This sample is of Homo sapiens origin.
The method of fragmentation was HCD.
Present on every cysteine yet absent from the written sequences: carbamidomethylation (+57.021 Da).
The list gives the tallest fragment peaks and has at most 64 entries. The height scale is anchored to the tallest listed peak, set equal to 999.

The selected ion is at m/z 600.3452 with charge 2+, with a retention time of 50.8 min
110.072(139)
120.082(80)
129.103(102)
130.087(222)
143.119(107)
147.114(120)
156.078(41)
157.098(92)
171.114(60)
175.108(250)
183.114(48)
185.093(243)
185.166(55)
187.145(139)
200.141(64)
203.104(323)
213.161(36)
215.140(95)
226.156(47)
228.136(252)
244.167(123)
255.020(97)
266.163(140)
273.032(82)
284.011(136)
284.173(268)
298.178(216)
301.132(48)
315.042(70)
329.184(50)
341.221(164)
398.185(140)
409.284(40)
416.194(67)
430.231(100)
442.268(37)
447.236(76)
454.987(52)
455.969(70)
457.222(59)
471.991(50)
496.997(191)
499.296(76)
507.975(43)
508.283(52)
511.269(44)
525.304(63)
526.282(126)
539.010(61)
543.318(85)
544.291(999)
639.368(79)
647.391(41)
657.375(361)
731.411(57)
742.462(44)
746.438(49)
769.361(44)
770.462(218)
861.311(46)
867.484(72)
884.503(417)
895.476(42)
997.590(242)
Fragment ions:
mz,ion
110.072,H immonium
129.103,y1-H2O+
130.087,y1-NH3+
147.114,y1+
175.108,a2+
185.093,b2-H2O+
187.145,int(TL-CO)
200.141,int(LN-CO)
203.104,b2+
215.140,int(TL)
228.136,int(LN)
266.163,y2-H2O+
284.173,y2+
298.178,b3-H2O+
301.132,int(YH)
329.184,int(TLN)
341.221,int(LNL)
398.185,int(PYH)
430.231,b4+
442.268,int(TLNL)
447.236,y3+
499.296,y8++
511.269,int(LPYH)
525.304,b5-H2O+
526.282,y4-H2O+
543.318,b5+
544.291,y4+
639.368,b6-NH3+
657.375,y5+
770.462,y6+
867.484,y7-NH3+
884.503,y7+
997.590,y8+
Ranked matches:
- TTLNLLPYHK (secure)
Formula: C56H90N14O15 | Bond coverage: 8 of 9 | Protein match: Nardilysin (NRDC, O43847) | Species: Homo sapiens | Neutral mass: 1198.676 Da | Order taken from the database: none